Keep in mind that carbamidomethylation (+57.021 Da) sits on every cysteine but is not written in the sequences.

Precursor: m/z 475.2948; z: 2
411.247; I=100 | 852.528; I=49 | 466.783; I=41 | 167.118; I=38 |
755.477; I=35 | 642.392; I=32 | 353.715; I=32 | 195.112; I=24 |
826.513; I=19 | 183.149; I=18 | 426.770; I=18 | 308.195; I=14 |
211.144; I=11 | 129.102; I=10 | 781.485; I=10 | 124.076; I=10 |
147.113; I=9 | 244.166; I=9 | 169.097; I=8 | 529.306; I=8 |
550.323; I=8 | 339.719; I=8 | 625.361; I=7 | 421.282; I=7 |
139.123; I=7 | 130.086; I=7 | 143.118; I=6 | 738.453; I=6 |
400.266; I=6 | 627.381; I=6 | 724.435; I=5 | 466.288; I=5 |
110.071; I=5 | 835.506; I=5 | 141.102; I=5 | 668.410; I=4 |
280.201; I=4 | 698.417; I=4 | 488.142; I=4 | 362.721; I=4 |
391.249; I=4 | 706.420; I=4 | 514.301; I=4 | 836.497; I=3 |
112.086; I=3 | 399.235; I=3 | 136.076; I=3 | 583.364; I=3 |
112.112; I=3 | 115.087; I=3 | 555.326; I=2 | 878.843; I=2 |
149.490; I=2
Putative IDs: unknown

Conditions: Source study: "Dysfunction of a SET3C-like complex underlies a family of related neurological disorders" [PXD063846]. Sample species: Mus musculus. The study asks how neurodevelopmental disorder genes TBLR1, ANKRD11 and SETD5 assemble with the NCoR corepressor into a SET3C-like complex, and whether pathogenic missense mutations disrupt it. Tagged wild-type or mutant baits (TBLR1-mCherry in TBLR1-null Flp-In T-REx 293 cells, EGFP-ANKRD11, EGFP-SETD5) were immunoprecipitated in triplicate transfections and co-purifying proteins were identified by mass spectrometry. Recorded for this sample: strain: Flp-In T-REx 293; material: cells; genotype: TBLR1 knockout; treatment: bait: wild-type TBLR1-mCherry. Enzyme: trypsin. MS/MS fragmentation: HCD.